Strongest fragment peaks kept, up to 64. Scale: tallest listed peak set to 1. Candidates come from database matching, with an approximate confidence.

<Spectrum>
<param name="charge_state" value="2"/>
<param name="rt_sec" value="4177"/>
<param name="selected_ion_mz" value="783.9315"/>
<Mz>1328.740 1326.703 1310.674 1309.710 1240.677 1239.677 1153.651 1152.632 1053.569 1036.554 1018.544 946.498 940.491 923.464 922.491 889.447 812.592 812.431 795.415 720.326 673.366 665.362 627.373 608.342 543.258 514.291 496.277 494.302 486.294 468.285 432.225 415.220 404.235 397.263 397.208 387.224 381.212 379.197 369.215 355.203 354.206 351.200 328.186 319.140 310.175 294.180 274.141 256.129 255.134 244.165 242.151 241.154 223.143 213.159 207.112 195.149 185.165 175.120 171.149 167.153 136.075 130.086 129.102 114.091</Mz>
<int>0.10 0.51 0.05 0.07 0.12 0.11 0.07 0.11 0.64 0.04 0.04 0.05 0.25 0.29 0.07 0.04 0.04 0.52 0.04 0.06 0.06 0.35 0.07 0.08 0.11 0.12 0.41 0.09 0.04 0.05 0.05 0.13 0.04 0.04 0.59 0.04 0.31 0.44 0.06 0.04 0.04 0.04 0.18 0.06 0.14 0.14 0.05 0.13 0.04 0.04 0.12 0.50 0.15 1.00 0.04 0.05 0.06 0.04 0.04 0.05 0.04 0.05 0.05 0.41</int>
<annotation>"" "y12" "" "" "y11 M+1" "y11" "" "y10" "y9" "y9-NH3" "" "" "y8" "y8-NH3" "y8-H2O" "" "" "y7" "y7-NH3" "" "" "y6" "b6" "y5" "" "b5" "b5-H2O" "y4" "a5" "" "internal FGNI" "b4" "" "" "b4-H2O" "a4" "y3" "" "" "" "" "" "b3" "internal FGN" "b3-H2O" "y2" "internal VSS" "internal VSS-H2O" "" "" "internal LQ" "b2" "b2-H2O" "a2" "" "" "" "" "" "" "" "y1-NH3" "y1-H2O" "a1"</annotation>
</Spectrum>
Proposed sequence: [Acetyl]-VVSSVLQFGNISFK
Conf.: 0.90
Modified residues: acetylation on the N-terminus; Calculated monoisotopic mass: 1565.8453 Da; Intensity explained: 81%; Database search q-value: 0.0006; From protein: Myosin-10 (Myh10, Q61879); Organism: Mus musculus; Neutral mass: 1565.848 Da; Order not fixed by the main ion series: V1-V2, F13-K14

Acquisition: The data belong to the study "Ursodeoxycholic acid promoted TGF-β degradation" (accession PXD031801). The analysed material came from Mus musculus. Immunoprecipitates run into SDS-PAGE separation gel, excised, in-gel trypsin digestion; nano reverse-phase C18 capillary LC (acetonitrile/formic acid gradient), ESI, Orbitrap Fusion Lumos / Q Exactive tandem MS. Protease for the digest: trypsin. Measured on Orbitrap Fusion Lumos (HCD).